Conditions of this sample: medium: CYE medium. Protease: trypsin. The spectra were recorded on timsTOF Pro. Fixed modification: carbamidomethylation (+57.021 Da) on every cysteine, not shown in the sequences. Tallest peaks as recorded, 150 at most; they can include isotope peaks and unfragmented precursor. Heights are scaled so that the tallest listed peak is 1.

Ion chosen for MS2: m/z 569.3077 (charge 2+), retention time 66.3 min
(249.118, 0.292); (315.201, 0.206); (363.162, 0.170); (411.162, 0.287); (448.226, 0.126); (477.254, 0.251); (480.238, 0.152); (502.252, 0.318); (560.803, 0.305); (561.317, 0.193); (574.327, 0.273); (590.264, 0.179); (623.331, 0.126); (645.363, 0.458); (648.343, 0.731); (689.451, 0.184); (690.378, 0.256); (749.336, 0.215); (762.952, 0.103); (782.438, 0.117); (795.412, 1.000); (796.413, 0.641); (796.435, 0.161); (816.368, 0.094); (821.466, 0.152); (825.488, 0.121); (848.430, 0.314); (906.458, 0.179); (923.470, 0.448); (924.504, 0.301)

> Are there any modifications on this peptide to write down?
No, there is none to report.

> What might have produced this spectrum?
TLQFSLMAAR (prob. 0.99)

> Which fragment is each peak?
795.412 y7 | 648.343 y6 | 796.413 y7 iso1 | 923.470 y8 | 690.378 b6 | 315.201 a3 | 561.317 y5 | 906.458 y8-NH3 | 363.162 internal QFS | 448.226 y4

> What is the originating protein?
Transcription-repair-coupling factor (mfd, A0A1J7CSH5), residues 723 to 732.

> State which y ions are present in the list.
y4, y5, y6, y7 and y8.

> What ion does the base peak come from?
For m/z 795.412, the assignment is y7: the last 7 residues (FSLMAAR), charge 1+.